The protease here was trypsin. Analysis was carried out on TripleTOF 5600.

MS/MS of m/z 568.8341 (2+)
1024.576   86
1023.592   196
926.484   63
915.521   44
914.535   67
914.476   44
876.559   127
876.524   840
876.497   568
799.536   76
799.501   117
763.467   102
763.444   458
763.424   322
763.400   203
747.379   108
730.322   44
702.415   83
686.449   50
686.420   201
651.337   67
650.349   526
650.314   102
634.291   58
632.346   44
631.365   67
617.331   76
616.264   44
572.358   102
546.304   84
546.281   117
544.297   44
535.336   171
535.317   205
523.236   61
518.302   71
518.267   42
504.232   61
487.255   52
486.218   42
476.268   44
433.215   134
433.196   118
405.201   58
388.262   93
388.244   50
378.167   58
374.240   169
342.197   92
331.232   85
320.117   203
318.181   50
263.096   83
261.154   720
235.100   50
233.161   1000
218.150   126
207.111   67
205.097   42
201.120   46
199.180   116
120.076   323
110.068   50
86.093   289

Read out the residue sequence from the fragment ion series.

At charge 2+, a precursor m/z of 568.8341 gives a neutral mass of 1135.654 Da.

y ladder (C-terminus first), start = water + proton (19.018):
y2 218.150: +199.132 = possibly A + K
y3 331.232: +113.082 = L/I
y4 388.262: +57.030 = G
y5 535.317: +147.055 = F
y6 650.349: +115.032 = D
y7 763.444: +113.095 = L/I
y8 876.524: +113.080 = L/I
y9 1023.592: +147.068 = F
Last y -> MH+ (whole peptide): 113.07 = L/I

These steps get as far as LFLLDFGL{199.132}, leaving the gaps open. L is written for L/I.

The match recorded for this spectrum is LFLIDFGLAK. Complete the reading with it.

199.132 = AK (calculated 199.132)
The peptide's calculated mass is 1135.664 Da.

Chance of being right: 0.99
Peak identities: 86.09 [imm. L/I], 201.12 [y2-NH3], 205.10 [int. FG], 218.15 [y2], 233.16 [a2], 318.18 [int. FGL], 331.23 [y3], 374.24 [b3], 388.26 [y4], 518.30 [y5-NH3], 535.32 [y5], 632.35 [y6-H2O], 650.35 [y6], 763.44 [y7], 876.52 [y8], 1023.59 [y9]